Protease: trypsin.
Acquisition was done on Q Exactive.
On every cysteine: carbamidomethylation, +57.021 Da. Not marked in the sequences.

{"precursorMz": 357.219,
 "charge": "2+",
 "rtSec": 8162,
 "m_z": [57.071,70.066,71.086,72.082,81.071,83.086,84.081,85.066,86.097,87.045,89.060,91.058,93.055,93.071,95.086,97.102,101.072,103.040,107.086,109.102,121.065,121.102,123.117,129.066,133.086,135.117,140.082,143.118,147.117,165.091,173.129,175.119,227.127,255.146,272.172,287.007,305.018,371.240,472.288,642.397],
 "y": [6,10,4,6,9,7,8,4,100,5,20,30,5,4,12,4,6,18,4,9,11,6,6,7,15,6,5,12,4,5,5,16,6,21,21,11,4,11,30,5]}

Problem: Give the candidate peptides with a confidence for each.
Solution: AGLTVPR
Confidence: near certain
Lower-ranked matches: none in contention

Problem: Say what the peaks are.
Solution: 175.119 [y1] | 272.172 [y2] | 371.240 [y3] | 472.288 [y4] | 642.397 [y6] | 129.066 [b2] | 255.146 [y2-NH3] | 101.072 [a2] | 70.066 [imm. P] | 72.082 [imm. V] | 86.097 [imm. L/I]

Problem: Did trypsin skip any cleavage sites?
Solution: Zero.

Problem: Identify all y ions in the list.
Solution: y1, y2, y3, y4 and y6.

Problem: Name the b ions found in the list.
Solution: b2.

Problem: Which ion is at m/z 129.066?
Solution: The identity of the m/z 129.066 peak is b2: the first 2 residues (AG), charge 1+.